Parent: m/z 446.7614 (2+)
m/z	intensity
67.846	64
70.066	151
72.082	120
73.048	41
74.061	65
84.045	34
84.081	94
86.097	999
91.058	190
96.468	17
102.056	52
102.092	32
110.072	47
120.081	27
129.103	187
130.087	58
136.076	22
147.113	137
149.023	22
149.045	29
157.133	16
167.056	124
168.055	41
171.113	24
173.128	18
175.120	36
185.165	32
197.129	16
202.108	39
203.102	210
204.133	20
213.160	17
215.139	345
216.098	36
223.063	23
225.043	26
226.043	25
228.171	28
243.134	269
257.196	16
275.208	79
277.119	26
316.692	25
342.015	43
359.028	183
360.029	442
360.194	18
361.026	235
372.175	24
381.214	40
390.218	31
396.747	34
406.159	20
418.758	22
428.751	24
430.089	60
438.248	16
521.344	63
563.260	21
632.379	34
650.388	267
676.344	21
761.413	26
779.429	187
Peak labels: 147.11 is y1 | 275.21 is y2 | 521.34 is y4 | 650.39 is y5 | 779.43 is y6 | 390.22 is y6++ | 243.13 is b2 | 372.18 is b3 | 129.10 is y1-H2O | 130.09 is y1-NH3 | 257.20 is y2-H2O | 632.38 is y5-H2O | 316.69 is y5-H2O++ | 761.41 is y6-H2O | 381.21 is y6-H2O++ | 215.14 is a2 | 438.25 is p-NH3++ | 228.17 is int VK | 277.12 is int EF | 406.16 is int EEF | 72.08 is imm. V | 84.05 is imm. E-H2O | 84.08 is imm. K-NH3 | 86.10 is imm. L/I | 102.06 is imm. E | 120.08 is imm. F
Top candidate: LEEFVKK - 98%
Modifications: none
Elemental formula: C42H69N9O12
Calculated monoisotopic mass: 891.5066 Da
Matched intensity: 56%
Cleavages seen: 5 of 6
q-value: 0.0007

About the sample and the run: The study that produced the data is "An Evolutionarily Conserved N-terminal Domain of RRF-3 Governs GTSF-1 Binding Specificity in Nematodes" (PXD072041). The study covers Caenorhabditis briggsae and Pristionchus pacificus. Conditions of this sample: material: whole animals (gravid adults); genotype: wild type; treatment: IgG control (rabbit IgG); time: adult; extract: immunoprecipitation. Proteolysis: trypsin. The fragmentation method was HCD, and the measurements were made on Q Exactive Plus.